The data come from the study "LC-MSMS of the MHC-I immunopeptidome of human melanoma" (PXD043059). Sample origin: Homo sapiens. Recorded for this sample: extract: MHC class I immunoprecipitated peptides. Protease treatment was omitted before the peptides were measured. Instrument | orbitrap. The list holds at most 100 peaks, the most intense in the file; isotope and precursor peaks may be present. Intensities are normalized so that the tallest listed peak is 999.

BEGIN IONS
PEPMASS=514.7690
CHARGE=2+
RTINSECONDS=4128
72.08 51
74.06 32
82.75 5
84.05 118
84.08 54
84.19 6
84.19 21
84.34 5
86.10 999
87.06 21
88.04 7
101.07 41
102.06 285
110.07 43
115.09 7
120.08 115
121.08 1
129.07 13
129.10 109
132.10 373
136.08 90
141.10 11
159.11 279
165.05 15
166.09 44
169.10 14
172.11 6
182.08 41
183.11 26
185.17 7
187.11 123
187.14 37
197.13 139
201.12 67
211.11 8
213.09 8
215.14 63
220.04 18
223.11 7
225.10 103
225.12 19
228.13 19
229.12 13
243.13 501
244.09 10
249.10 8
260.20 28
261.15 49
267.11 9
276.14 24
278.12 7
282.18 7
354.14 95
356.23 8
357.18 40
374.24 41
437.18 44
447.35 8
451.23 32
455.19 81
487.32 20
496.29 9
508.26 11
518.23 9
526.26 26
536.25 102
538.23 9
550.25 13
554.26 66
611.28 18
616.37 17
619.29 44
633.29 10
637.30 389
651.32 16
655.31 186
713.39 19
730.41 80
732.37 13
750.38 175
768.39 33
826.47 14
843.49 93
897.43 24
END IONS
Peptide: SHETVTIEL
Posterior probability: 0.99
Mods: none
Theoretical neutral mass: 1027.5186 Da
Intensity explained: 70%
Bond coverage: 7 of 8
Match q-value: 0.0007
From protein: Small nuclear ribonucleoprotein Sm D1 (SNRPD1, P62314)
Taxon: Homo sapiens
Order taken from the database: S1-H2
Assignments: 132.10 y1+ | 261.15 y2+ | 225.10 b2+ | 354.14 b3+ | 455.19 b4+ | 554.26 b5+ | 655.31 b6+ | 768.39 b7+ | 897.43 b8+ | 243.13 y2-H2O+ | 437.18 b4-H2O+ | 536.25 b5-H2O+ | 637.30 b6-H2O+ | 750.38 b7-H2O+ | 526.26 a5+ | 183.11 int TV-H2O | 187.14 int TI-CO | 197.13 int TI-H2O | 201.12 int TV | 215.14 int TI | 267.11 int HE | 72.08 imm V | 74.06 imm T | 84.05 imm E-H2O | 86.10 imm L/I | 102.06 imm E | 110.07 imm H
Likely also present: SVINEINKI, charge 2, m/z 515.30; its peaks: 187.11 b2+ | 260.20 y2+ | 374.24 y3+ | 616.37 y5+ | 730.41 y6+ | 843.49 y7+